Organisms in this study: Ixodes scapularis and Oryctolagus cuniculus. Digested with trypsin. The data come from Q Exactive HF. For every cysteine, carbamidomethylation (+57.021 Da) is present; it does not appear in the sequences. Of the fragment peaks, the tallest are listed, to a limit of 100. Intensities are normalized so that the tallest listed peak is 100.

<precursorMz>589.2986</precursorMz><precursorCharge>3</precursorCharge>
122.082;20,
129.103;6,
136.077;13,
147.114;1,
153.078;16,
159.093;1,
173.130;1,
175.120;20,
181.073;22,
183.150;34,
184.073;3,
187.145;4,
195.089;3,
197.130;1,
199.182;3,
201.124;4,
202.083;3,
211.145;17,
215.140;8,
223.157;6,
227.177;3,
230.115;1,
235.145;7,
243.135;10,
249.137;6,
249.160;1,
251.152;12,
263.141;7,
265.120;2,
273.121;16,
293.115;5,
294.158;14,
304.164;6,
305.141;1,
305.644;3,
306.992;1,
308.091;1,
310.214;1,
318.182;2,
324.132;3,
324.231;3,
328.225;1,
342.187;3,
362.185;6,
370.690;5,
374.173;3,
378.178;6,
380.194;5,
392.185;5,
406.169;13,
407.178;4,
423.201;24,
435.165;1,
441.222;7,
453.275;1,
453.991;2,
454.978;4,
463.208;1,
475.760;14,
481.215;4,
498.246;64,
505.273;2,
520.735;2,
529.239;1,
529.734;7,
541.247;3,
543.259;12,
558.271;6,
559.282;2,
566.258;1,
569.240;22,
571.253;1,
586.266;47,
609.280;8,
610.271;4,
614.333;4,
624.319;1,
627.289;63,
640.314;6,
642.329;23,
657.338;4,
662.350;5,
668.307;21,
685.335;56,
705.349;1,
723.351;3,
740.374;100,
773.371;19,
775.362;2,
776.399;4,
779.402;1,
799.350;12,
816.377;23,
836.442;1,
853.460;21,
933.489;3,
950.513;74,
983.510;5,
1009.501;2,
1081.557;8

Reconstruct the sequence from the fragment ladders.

Precursor record: m/z 589.2986 | charge 3+ | neutral mass 1764.874 Da.

y ladder as read from the C-terminus, with water plus a proton (19.018) as the base:
y1 175.120: +156.102 = R
y2 304.164: +129.044 = E
y3 441.222: +137.058 = H
y4 498.246: +57.024 = G
y5 627.289: +129.043 = E
y6 740.374: +113.085 = L/I
y7 853.460: +113.086 = L/I
y8 950.513: +97.053 = P
y9 1081.557: +131.044 = M
Going from the last y ion to the whole peptide (MH+): 684.32 = residues not identified by this step

b ladder from the N-terminus, baseline proton = 1.007:
b1 181.073: +180.066 = H with the terminal +43.01
b2 294.158: +113.085 = L/I
b3 423.201: +129.043 = E
b4 586.266: +163.065 = Y
b5 685.335: +99.069 = V
b6 816.377: +131.042 = M

The matched peptide reads (+43.01)-HLEYVMPIIEGHER and has a calculated mass of 1764.862 Da. The ladders do not distinguish L from I.

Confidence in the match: probable, 85%
Fragment assignments:
- 740.374: y6
- 950.513: y8
- 498.246: y4
- 627.289: y5
- 685.335: b5
- 586.266: b4
- 183.150: int PI-28
- 423.201: b3
- 816.377: b6
- 181.073: b1
- 853.460: y7
- 175.120: y1
- 211.145: int PI
- 153.078: a1
- 475.760: y8^2+
- 294.158: b2
- 136.077: immonium Y
- 243.135: int LE
- 215.140: int LE-28
- 609.280: y5-18
- 1081.557: y9
- 441.222: y3
- 263.141: int YV
- 235.145: int YV-28
- 304.164: y2
- 558.271: a4
- 293.115: int EY
- 370.690: y6^2+
- 392.185: int EYV
- 481.215: y4-17
- 657.338: a5
- 374.173: int EYV-18
- 342.187: int MPI
- 195.089: int GH
- 933.489: y8-17
- 324.132: int EGH
- 199.182: int II-28
- 723.351: y6-17
- 324.231: int PII
- 227.177: int II
- 505.273: int LEYV
- 265.120: int EY-28
- 453.275: int PIIE
- 305.141: y5-18^2+